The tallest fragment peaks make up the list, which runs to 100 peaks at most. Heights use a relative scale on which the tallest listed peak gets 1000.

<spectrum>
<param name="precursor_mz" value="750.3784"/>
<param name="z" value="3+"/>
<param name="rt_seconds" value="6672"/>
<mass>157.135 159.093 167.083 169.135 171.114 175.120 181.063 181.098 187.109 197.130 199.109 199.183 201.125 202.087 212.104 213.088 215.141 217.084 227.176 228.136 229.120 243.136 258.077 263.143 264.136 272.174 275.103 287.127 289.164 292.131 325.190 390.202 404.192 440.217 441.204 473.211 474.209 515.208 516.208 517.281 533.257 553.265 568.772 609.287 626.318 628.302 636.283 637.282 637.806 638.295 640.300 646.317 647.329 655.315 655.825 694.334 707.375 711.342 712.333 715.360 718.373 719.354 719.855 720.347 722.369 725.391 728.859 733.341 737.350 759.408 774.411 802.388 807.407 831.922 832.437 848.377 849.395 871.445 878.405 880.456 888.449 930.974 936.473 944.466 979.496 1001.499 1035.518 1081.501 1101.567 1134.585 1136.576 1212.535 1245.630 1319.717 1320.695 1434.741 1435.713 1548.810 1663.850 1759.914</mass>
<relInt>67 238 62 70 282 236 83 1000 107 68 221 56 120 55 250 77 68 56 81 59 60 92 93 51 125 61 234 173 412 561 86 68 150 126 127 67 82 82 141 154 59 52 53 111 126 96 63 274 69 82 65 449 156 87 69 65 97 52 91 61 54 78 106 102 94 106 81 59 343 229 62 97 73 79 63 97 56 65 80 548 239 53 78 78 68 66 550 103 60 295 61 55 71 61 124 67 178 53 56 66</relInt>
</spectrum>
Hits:
- YQPTPNIDK(+58.01)VFEIEIDGGR (0.75)
- another sequence or form (0.25)
Neutral mass: 2248.113 Da
Peak annotations:
| m/z | ion |
|---|---|
| 175.120 | y1+ |
| 289.164 | y3+ |
| 404.192 | y4+ |
| 517.281 | y5+ |
| 646.317 | y6+ |
| 759.408 | y7+ |
| 888.449 | y8+ |
| 1035.518 | y9+ |
| 1134.585 | y10+ |
| 1320.695 | y11+ |
| 1435.713 | y12+ |
| 718.373 | y12++ |
| 1548.810 | y13+ |
| 831.922 | y14++ |
| 1759.914 | y15+ |
| 880.456 | y15++ |
| 930.974 | y16++ |
| 979.496 | y17++ |
| 292.131 | b2+ |
| 628.302 | y6-H2O+ |
| 871.445 | y15-H2O++ |
| 275.103 | b2-NH3+ |
| 473.211 | b4-NH3+ |
| 737.350 | b12-NH3++ |
| 264.136 | a2+ |
| 171.114 | int(PT-CO) |
| 181.098 | int(PT-H2O) |
| 199.109 | int(PT) |
| 201.125 | int(ID-CO) |
| 212.104 | int(PN) |
| 215.141 | int(EI-CO) |
| 228.136 | int(NI) |
| 229.120 | int(ID) |
| 243.136 | int(EI) |
| 325.190 | int(PNI) |
| 390.202 | int(FEI) |
| 440.217 | int(PNID) |
| 626.318 | int(PNIDK(+58.01)) |
| 725.391 | int(PNIDK(+58.01)V) |

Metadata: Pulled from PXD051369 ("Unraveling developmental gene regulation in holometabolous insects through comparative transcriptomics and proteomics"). Sample from Bombyx mori. The sample: material: whole animal; time: egg, freshly laid (white); stage: egg. Digestion enzyme: trypsin. Spectra from Orbitrap Exploris 480, fragmentation method HCD.